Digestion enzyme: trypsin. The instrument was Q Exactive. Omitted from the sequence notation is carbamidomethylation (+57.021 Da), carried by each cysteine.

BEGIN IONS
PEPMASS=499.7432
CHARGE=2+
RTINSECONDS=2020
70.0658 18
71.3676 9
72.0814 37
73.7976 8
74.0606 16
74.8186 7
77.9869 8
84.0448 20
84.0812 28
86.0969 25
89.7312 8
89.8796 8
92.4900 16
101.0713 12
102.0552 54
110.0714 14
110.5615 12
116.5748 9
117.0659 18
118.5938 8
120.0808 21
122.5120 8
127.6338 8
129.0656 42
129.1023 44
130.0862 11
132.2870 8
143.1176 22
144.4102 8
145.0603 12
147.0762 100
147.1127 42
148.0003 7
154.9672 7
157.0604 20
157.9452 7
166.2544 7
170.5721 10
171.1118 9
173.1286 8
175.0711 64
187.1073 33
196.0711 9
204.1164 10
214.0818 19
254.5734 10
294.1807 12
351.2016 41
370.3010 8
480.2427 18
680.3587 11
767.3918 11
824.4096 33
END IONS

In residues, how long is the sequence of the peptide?
It has 10 residues.

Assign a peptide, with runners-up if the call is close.
SSGSSLEGFK (confident)

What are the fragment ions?
147.0762 a2
175.0711 b2
102.0552 E immonium
129.1023 y1-H2O
147.1127 y1
351.2016 y3
824.4096 y8
84.0812 K-NH3 immonium
86.0969 L/I immonium
120.0808 F immonium
84.0448 E-H2O immonium
157.0604 b2-H2O
214.0818 b3-H2O
117.0659 internal-SG-CO
480.2427 y4
145.0603 internal-SG
294.1807 y2
130.0862 y1-NH3
767.3918 y7
680.3587 y6